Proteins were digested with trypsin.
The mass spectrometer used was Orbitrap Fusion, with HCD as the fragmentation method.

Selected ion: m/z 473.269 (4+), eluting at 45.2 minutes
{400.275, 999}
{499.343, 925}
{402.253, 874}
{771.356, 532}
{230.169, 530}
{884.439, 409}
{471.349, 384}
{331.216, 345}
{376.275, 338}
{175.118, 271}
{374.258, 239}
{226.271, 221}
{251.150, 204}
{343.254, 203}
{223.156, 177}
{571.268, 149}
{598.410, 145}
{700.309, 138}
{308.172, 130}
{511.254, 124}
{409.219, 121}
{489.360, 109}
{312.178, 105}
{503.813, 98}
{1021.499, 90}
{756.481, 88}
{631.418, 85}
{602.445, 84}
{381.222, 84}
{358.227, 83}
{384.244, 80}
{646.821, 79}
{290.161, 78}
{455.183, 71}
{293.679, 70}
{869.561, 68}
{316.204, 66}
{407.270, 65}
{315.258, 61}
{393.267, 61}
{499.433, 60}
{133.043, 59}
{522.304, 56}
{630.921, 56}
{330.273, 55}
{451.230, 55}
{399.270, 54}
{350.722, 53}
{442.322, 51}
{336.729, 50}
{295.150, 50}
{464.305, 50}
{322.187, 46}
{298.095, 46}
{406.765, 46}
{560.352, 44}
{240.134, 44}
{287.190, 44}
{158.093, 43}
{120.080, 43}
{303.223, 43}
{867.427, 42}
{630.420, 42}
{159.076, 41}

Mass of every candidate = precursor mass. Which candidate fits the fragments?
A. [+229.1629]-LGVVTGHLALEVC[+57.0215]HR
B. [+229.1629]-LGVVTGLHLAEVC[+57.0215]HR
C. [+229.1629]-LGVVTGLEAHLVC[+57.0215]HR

B, namely [+229.1629]-LGVVTGLHLAEVC[+57.0215]HR.

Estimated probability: 0.99
Fragment matches:
133.04: Imm-C(cam)
158.09: y1-NH3
159.08: int TG
175.12: y1
223.16: int LH-CO
230.17: whole tag
251.15: int LH
295.15: y2-NH3
298.10: int C[+57.0215]H
308.17: int GLH
312.18: y2
315.26: a1
322.19: int HLA
343.25: b1
400.28: b2
409.22: int TGLH
451.23: int HLAE
455.18: y3-NH3
471.35: a3
499.34: b3
503.81: b8++
511.25: y8++
560.35: b9++
571.27: y4
598.41: b4
646.82: y11++
700.31: y5
756.48: b6
771.36: y6
869.56: b7
884.44: y7
1021.50: y8